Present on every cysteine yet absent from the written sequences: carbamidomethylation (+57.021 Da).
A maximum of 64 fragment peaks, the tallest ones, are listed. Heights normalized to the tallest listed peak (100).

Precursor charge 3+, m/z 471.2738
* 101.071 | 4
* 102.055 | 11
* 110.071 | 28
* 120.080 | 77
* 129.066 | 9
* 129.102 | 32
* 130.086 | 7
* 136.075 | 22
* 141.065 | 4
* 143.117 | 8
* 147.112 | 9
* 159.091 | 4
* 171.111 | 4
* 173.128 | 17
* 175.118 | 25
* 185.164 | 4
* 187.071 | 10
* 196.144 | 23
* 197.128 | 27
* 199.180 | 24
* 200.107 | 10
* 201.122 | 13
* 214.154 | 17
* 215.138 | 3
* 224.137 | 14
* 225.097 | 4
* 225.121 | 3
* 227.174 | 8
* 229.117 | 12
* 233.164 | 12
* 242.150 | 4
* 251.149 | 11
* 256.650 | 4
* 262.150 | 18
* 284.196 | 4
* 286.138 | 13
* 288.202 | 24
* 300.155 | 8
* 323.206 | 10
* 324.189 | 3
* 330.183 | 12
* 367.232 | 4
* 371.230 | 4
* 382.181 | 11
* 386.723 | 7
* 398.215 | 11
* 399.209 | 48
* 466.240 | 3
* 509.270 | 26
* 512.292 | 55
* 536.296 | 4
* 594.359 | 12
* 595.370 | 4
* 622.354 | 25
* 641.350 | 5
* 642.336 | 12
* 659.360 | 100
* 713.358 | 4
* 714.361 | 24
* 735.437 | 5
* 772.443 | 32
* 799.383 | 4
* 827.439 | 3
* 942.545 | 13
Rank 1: QLVEGLIFLHSR, confident
Mods: none
Chemical formula: C65H106N18O17
Precursor error: +0.9 ppm
Explained intensity: 73%
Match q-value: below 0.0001
From protein: non-specific serine/threonine protein kinase (MEDL_32151, A0A8S3SA43)
Residues: 175-186
Measured neutral mass: 1410.800 Da
Order not fixed by the main ion series: Q1-L2, G5-L6
Peak identities: 101.071 is a1 | 102.055 is immonium E | 110.071 is immonium H | 120.080 is immonium F | 143.117 is int(GL-CO) | 171.111 is int(GL) | 175.118 is y1 | 187.071 is int(EG) | 199.180 is int(LI-CO) | 200.107 is y3(2+) | 201.122 is int(VE-CO) | 214.154 is a2 | 224.137 is b2-H2O | 225.097 is int(HS) | 225.121 is b2-NH3 | 227.174 is int(LI) | 229.117 is int(VE) | 242.150 is b2 | 251.149 is int(LH) | 256.650 is y4(2+) | 262.150 is y2 | 284.196 is int(GLI) | 286.138 is int(VEG) | 300.155 is int(EGL) | 323.206 is b3-H2O | 324.189 is b3-NH3 | 330.183 is y5(2+) | 382.181 is y3-NH3 | 386.723 is y6(2+) | 398.215 is int(FLH) | 399.209 is y3 | 509.270 is b5-H2O | 512.292 is y4 | 536.296 is y9(2+) | 622.354 is b6-H2O | 641.350 is y5-H2O | 642.336 is y5-NH3 | 659.360 is y5 | 735.437 is b7-H2O | 772.443 is y6 | 942.545 is y8

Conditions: Biological source: Mytilus edulis. Proteolysis: trypsin. Source instrument: Q Exactive.